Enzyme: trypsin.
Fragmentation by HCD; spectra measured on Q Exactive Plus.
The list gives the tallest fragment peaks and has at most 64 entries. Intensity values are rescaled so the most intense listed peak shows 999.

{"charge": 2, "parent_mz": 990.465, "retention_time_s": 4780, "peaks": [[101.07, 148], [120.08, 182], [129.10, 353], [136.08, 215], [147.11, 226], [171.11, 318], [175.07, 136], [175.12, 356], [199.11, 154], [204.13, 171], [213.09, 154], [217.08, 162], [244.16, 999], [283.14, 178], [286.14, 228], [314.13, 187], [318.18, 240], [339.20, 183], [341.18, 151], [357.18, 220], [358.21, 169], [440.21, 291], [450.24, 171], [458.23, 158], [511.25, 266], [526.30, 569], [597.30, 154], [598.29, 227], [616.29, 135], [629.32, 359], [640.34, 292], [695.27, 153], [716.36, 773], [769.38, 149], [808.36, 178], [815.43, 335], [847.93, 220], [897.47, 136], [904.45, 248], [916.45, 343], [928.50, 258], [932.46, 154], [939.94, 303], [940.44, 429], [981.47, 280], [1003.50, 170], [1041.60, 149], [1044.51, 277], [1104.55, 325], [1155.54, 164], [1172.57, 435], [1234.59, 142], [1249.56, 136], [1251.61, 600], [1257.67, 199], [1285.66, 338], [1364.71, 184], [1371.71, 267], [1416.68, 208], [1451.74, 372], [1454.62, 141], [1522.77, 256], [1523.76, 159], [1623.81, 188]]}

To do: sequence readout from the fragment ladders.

Precursor record: m/z 990.465 | charge 2+ | neutral mass 1978.915 Da.

The y ladder begins at 19.018 (water plus a proton) and is read from the C-terminus:
y1 147.11: +128.09 = K
y2 244.16: +97.05 = P
y3 358.21: +114.05 = N
y5 526.30: +168.09 = a gap that could be A + P
y6 640.34: +114.04 = N
y7 769.38: +129.04 = E
y8 916.45: +147.07 = F
y9 1044.51: +128.06 = Q
y10 1172.57: +128.06 = Q
y11 1285.66: +113.09 = L/I
y12 1416.68: +131.02 = M
What is left from the last y ion to MH+: 563.24 = residues not identified by this step

b ions: N-terminus first, starting mass one proton (1.007):
b2 199.11: +198.10 = a gap that could be P + T
b3 314.13: +115.02 = a gap consistent with D
b? 695.27: +381.14 = residues not identified by this step
b? 808.36: +113.09 = L/I
b? 1454.62: +646.26 = residues not identified by this step

b 314.13 plus y 1416.68 differs from the neutral mass plus two protons by 250.12 = residues not identified by this step

Together the steps give [198.10][115.02][250.12]MLQQFEN[168.09]NPK, with each open stretch written as its mass. L = Leu or Ile.

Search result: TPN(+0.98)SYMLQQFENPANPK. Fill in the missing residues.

Gap 198.10 -> TP (198.100)
Gap 115.02 -> N(+0.98) (115.027)
Gap 250.12 -> SY (250.095)
Gap 168.09 -> PA (168.090)
Total: 1978.909 Da calculated, 1978.915 Da from the precursor.

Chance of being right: 0.99
What each peak is: 147.11 -> y1, 244.16 -> y2, 358.21 -> y3, 526.30 -> y5, 640.34 -> y6, 769.38 -> y7, 916.45 -> y8, 1044.51 -> y9, 1172.57 -> y10, 1285.66 -> y11, 1416.68 -> y12, 939.94 -> y16^2, 199.11 -> b2, 314.13 -> b3, 695.27 -> b6, 808.36 -> b7, 1454.62 -> b12, 129.10 -> y1-18, 341.18 -> y3-17, 1155.54 -> y10-17, 171.11 -> a2, 286.14 -> a3, 213.09 -> PN(+0.98) internal, 283.14 -> NPA internal, 101.07 -> Imm-Q, 120.08 -> Imm-F, 136.08 -> Imm-Y